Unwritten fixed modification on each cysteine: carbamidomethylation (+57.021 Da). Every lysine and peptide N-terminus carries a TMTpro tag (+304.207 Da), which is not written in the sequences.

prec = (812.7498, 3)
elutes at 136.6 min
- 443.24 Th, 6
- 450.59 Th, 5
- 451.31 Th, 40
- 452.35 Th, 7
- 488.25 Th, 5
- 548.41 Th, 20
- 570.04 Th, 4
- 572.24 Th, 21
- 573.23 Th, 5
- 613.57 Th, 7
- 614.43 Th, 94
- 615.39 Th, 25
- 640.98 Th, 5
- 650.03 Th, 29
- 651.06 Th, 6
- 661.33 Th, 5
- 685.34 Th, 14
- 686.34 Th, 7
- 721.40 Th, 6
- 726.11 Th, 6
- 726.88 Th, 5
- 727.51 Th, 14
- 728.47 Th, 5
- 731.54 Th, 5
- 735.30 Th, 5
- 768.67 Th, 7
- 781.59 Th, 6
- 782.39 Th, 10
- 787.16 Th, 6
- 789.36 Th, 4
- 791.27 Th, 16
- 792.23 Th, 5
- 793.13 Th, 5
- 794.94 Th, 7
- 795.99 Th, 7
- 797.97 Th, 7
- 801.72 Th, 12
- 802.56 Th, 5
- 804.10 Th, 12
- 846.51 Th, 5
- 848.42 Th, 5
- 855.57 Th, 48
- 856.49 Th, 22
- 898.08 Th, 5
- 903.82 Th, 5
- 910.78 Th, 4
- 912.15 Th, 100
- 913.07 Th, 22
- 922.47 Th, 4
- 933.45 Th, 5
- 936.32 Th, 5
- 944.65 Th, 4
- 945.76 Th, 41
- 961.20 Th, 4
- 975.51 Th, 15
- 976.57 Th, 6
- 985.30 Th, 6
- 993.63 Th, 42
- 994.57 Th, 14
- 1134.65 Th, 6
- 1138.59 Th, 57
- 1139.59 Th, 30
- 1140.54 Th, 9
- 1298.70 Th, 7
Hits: {"ALYCYYPDTEEIYK": "almost certain, 99%"}
Modifications: only the fixed ones
Formula: C101[13C]14H168N18[15N]4O33S
Taxon: Homo sapiens
Neutral mass: 2435.228 Da
Residues the ladder does not order: A1-Y5, P7-E10
Assigned peaks: b12++ (912.15) | y2 (614.43) | b6 (1138.59) | b11++ (855.57) | b13++ (993.63) | y1 (451.31) | b6 isotope (1139.59) | y8++ (650.03) | y2 isotope (615.39) | y4 (856.49) | b10++ (791.27) | b5 (975.51) | y3 (727.51) | y10-H2O++ (804.10) | y1 isotope (452.35) | y8 (1298.70) | b5 isotope (976.57) | y3 isotope (728.47) | y9++ (731.54)

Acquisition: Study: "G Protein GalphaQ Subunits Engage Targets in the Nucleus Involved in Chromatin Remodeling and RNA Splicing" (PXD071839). The sample is from Homo sapiens. Proximity labeling screen to identify signaling partners of the G protein alpha subunit Galphaq in HEK293A cells using TurboID fused to wild-type or constitutively active (Q209L) Galphaq, with a plasma membrane-targeted TurboID-CaaX as a non-specific control, each in triplicate. Biotinylated proteins were captured by streptavidin and quantified by TMT10plex multiplexed LC-MS/MS. Experimental condition: strain: HEK293A; material: cells; extract: streptavidin pulldown of biotinylated proteins; multiplexed conditions: Galphaq(Q209L)-TurboID, Galphaq(wild type)-TurboID, TurboID-CaaX control. Proteins were cut into peptides with trypsin. MS2 spectra: CID, acquired on Orbitrap Fusion. Fragment tolerance: 0.5 m/z.